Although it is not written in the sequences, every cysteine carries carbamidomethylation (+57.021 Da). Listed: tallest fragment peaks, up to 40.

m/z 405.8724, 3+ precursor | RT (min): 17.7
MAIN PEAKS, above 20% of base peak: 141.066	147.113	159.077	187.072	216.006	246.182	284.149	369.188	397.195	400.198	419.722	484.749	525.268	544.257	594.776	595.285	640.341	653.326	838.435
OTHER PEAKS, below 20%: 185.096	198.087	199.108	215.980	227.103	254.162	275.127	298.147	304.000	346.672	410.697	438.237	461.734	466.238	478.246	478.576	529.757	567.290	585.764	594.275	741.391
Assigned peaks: {"y1+": 147.11, "y9++": 544.26, "b7-NH3++": 410.70, "p-NH3+++": 400.20}
Peptide call: KAEIEHEMTK, possible, 60%

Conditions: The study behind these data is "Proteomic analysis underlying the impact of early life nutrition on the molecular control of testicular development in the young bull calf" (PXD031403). Source species: Bos taurus. Sample conditions: material: testes parenchyma. Proteins were subjected to digestion with trypsin. These are HCD spectra acquired on Q Exactive.